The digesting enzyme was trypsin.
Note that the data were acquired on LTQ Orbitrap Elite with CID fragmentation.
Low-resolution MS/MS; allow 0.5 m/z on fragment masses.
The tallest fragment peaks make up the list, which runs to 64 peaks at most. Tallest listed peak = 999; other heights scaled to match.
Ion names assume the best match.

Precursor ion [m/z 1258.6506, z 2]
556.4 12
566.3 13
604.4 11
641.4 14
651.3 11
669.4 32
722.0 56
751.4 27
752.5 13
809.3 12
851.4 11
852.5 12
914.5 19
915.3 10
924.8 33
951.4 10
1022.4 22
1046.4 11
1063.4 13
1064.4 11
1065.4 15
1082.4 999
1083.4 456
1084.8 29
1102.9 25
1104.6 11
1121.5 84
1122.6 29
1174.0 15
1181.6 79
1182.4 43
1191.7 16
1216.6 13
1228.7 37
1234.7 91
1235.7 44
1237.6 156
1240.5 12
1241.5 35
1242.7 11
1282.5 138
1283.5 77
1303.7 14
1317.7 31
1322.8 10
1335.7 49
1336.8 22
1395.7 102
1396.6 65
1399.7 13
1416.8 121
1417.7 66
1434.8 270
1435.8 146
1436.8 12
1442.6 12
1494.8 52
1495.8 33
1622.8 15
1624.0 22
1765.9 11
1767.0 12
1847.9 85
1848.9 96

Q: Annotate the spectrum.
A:
- 669.4: b8
- 751.4: y6
- 752.5: y6 13C
- 1022.4: b12
- 1082.4: y9
- 1083.4: y9 13C
- 1121.5: b13
- 1122.6: b13 13C
- 1181.6: y10
- 1182.4: y10 13C
- 1234.7: b14
- 1235.7: b14 13C
- 1282.5: y11
- 1283.5: y11 13C
- 1317.7: b15-H2O
- 1335.7: b15
- 1336.8: b15 13C
- 1395.7: y12
- 1396.6: y12 13C
- 1416.8: b16-H2O
- 1434.8: b16
- 1435.8: b16 13C
- 1494.8: y13
- 1495.8: y13 13C
- 1765.9: b19
- 1767.0: b19 13C
- 1847.9: y17
- 1848.9: y17 13C

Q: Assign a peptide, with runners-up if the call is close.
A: AVAALGGEPQGAVITVPAYFDDAQR, 99%

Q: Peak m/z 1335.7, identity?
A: That peak, m/z 1335.7, is b15: the first 15 residues (AVAALGGEPQGAVIT), charge 1+.

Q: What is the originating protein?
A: Chaperone protein HscA homolog (hscA, A0A1E7YJM3), residues 141 to 165.